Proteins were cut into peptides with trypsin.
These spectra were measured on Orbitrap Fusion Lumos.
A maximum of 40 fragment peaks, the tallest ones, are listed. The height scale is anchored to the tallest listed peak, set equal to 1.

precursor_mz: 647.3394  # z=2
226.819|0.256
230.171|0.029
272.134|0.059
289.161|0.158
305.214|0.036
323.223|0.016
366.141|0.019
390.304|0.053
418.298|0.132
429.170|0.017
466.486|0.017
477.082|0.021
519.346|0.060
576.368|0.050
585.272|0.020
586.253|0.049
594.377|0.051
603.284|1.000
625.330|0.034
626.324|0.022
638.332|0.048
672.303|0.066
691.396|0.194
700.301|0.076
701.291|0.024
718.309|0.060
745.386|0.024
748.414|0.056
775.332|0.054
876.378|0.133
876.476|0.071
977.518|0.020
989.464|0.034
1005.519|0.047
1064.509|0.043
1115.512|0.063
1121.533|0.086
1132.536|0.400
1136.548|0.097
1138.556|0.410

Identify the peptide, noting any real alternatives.
[+304.2071]-LTGN[+0.9840]GQENR
Conf.: firm

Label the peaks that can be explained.
- y2-NH3, 272.134
- y2, 289.161
- tag ion, 305.214
- a1, 390.304
- b1, 418.298
- internal GQEN, 429.170
- b2, 519.346
- b3, 576.368
- y5-H2O, 585.272
- y5-NH3, 586.253
- y5, 603.284
- precursor-H2O²⁺, 638.332
- b4, 691.396
- y6-H2O, 700.301
- y6-NH3, 701.291
- y6, 718.309
- b5, 748.414
- y7, 775.332
- y8, 876.378
- b6, 876.476
- a7, 977.518
- b7, 1005.519